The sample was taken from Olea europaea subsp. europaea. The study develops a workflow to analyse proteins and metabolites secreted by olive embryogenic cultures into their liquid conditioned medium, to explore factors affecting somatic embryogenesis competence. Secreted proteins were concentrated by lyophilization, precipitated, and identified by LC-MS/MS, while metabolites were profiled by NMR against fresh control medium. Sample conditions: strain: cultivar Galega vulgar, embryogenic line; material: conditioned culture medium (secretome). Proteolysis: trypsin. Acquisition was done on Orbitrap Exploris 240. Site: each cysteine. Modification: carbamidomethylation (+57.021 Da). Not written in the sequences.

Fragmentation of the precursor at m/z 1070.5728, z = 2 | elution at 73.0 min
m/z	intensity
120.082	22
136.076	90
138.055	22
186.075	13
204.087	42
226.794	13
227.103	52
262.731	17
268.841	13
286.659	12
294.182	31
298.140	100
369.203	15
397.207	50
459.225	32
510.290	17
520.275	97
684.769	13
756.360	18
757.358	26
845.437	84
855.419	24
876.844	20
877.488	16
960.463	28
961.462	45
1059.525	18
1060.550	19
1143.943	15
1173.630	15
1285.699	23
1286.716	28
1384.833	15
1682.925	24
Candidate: [Gln->pyro-Glu]-QLAYPEAVLLVDPVEPEFK (prob. 90%)
Modified residues: cyclisation to pyroglutamate on the N-terminus; Molecular formula: C102H154N20O30; Theoretical neutral mass: 2139.1140 Da; Intensity explained: 64%; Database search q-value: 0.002; Residues the ladder does not order: Q1-Y4, P5-A7, P13-E15, P16-E17, F18-K19
Ions assigned: 298.140 int(PEA) | 520.275 y4 | 136.076 imm Y | 845.437 y7 | 227.103 int(PE) | 397.207 int(PEAV) | 459.225 b4 | 294.182 y2 | 960.463 y8 | 855.419 b8 | 1285.699 y11 | 120.082 imm F | 1059.525 y9 | 756.360 b7 | 510.290 int(PEAVL)